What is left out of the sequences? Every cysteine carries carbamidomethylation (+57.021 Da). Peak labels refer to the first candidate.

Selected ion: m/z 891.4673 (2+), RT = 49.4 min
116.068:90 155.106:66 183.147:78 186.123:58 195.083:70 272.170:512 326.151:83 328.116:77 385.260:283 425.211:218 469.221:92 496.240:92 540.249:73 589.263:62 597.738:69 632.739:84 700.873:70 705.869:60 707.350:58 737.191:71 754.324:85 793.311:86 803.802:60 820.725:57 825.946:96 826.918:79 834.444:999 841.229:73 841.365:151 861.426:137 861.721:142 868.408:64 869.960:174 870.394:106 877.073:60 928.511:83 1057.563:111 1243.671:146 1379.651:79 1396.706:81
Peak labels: y2 at 272.170, b3 at 326.151, y3 at 385.260, b7-H2O at 707.350, y15-NH3 2+ at 825.946, y15 2+ at 834.444, y8 at 928.511, y9 at 1057.563, y11 at 1243.671, b13-H2O at 1379.651
Interpretation: [Carbamyl]-APNNVSVEQSQTVIPR
Match confidence: 40%
Other possibilities: n/a

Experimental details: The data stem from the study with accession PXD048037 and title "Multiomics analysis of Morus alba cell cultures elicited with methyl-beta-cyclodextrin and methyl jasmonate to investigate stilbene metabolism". In terms of species, the sample is from Morus alba. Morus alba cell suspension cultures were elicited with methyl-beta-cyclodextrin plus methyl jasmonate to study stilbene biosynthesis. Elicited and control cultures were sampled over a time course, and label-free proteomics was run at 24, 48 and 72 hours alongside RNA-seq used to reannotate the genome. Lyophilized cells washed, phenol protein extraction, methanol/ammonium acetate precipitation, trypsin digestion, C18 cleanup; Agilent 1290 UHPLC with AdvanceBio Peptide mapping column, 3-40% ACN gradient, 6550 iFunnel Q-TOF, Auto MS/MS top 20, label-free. Sample conditions: material: suspension culture cells; extract: total protein, phenol extraction, tryptic digest. Proteins were subjected to digestion with trypsin. Fragmentation was carried out by CID, with 6550 iFunnel Q-TOF LC/MS as the instrument.